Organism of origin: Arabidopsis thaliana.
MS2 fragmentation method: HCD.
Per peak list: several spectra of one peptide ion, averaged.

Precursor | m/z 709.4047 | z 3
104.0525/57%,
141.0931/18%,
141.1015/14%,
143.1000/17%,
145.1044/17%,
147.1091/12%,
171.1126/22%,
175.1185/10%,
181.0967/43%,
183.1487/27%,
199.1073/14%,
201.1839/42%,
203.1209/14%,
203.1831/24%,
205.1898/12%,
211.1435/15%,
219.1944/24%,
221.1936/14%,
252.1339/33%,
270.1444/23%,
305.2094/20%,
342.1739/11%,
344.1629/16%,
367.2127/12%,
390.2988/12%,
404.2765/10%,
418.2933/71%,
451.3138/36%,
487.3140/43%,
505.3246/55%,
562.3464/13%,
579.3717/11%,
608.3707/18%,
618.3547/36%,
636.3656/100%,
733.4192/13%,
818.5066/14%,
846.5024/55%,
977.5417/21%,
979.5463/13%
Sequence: (itraq8)-ISMPIMVAPTAMQK(itraq8) (99%)
From protein: Glycolate oxidase 1 (GLO1, Q9LRR9); Position in protein: 69-82
Marked peaks:
y1 +K(itraq8) 451.31
y2 +Q 579.37
y6 979.55
b1 +(itraq8)-I 418.29
b2 +S 505.32
b3 +M 636.37
b4 +P 733.42
b5 +I 846.50
b6 +M 977.54
y2-NH3 562.35
b2-H2O 487.31
b3-H2O 618.35
a1 390.30
a3 608.37
a5 818.51
internal-VA 171.11
internal-PT-H2O 181.10
internal-PI-CO 183.15
internal-PT 199.11
internal-PI 211.14
internal-APT-H2O 252.13
internal-APT 270.14
immonium M 104.05
cleaved tag 305.21